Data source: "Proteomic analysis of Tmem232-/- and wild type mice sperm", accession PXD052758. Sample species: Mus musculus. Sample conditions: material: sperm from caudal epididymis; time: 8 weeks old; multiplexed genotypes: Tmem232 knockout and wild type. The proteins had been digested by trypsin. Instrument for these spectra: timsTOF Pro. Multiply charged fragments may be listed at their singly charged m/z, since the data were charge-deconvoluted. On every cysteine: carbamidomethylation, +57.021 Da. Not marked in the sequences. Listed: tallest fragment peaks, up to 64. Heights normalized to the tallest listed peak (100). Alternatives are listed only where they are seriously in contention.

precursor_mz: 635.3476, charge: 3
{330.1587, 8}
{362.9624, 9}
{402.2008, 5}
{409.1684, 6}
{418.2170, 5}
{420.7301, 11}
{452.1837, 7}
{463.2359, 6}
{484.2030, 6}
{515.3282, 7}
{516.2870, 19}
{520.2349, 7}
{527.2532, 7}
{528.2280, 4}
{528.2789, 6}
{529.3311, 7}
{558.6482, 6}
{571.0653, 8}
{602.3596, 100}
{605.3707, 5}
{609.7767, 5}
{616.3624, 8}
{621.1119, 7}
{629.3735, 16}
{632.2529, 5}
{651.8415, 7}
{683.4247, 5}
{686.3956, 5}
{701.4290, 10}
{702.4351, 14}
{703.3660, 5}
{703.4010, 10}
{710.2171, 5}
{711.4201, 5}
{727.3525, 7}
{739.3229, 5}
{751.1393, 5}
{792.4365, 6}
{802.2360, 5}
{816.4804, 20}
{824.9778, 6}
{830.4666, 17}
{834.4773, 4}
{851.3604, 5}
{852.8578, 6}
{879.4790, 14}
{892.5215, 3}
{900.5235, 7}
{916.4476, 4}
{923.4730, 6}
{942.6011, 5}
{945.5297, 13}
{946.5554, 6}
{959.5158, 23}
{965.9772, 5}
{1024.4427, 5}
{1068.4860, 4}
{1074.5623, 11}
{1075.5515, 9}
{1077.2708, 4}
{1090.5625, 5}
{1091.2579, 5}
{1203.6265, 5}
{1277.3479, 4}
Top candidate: KSSLISSLEEEVSILNR
Estimated confidence: high, 99%
Lower-ranked matches: -
Modifications: none
Formula: C81H142N22O30
Precursor error: -2.8 ppm
Matched intensity: 46%
Protein: Nuclear mitotic apparatus protein 1 (Numa1, E9Q7G0)
Taxon: Mus musculus
Neutral mass: 1903.021 Da
Identified fragments:
- 515.3282: y4
- 602.3596: y5
- 701.4290: y6
- 830.4666: y7
- 959.5158: y8
- 529.3311: b5
- 616.3624: b6
- 703.4010: b7
- 816.4804: b8
- 945.5297: b9
- 1074.5623: b10
- 1203.6265: b11
- 651.8415: b12++
- 683.4247: y6-H2O
- 792.4365: y14-H2O++
- 879.4790: y16-H2O++